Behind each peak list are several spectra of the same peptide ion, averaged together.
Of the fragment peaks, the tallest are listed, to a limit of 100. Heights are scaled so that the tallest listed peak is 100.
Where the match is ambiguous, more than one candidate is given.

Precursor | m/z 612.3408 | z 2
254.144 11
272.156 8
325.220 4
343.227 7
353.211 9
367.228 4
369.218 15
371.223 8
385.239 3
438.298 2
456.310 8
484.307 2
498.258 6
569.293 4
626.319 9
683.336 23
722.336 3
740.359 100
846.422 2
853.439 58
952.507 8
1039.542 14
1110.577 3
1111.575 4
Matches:
1) LASVLGGGAEPPR	0.99
Modifications: none
Molecular formula: C53H90N16O17
Theoretical neutral mass: 1222.6670 Da
Explained intensity: 95%
Backbone bonds with an ion: 11 of 12
Residues the ladder does not order: P12-R13
Ion assignments: 254.14 (b3-18), 272.16 (b3), 343.23 (a4), 353.21 (b4-18), 369.22 (y3), 371.22 (b4), 456.31 (a5), 484.31 (b5), 498.26 (y4), 569.29 (y5), 626.32 (y6), 683.34 (y7), 722.34 (y8-18), 740.36 (y8), 853.44 (y9), 952.51 (b11), 1039.54 (y11), 1110.58 (y12), 1111.58 (y12+i)

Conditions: Origin (species): Zea mays. Which fragmentation method? CID.